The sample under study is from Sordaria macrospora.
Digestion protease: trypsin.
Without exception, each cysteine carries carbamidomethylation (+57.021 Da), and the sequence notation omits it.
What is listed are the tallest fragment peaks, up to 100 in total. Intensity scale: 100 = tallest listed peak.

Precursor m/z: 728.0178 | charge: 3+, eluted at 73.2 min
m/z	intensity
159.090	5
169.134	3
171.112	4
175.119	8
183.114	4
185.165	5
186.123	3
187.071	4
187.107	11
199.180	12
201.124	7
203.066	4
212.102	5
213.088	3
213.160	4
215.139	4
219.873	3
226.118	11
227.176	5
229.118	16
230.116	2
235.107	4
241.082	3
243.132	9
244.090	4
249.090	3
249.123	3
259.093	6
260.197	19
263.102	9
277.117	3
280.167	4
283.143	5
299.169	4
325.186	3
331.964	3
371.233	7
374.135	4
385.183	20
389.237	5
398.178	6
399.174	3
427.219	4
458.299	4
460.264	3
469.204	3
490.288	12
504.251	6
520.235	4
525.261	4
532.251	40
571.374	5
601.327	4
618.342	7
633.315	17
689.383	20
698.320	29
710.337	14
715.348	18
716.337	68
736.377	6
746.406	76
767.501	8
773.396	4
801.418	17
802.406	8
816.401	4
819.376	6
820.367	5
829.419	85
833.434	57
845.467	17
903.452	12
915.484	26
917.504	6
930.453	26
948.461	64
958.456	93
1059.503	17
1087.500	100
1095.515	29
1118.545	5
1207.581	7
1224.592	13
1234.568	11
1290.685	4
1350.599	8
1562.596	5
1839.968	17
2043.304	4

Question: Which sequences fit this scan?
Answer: [Acetyl]-ADRFPSLEEFDSGAQTEIK, near certain, 99%

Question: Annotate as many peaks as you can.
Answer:
ion	m/z
y2	260.20
y3	389.24
y4	490.29
y5	618.34
y6	689.38
y7	746.41
y8	833.43
y9	948.46
y10	1095.52
y11	1224.59
b3	385.18
b4	532.25
b6	716.34
b7	829.42
b8	958.46
b9	1087.50
b10	1234.57
y3-H2O	371.23
y5-NH3	601.33
y8-NH3	816.40
y9-H2O	930.45
b6-H2O	698.32
a7	801.42
a9	1059.50
internal SL-H2O	183.11
internal SL	201.12
internal DS	203.07
internal LE-CO	215.14
internal FD-CO	235.11
internal EE-H2O	241.08
internal LE	243.13
internal EF-CO	249.12
internal EE	259.09
internal FD	263.10
internal EF	277.12
internal PSLE	427.22

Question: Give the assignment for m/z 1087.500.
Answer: What appears at m/z 1087.500 is b9, namely the first 9 residues (ADRFPSLEE), charge 1+.

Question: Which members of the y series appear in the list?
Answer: y2, y3, y4, y5, y6, y7, y8, y9, y10 and y11.

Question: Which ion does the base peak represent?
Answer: The peak at m/z 1087.500 belongs to b9, i.e. the first 9 residues (ADRFPSLEE), charge 1+.

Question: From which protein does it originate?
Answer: Clathrin light chain (SMACR_04471, A0A8S8ZYA3), residues 2 to 20.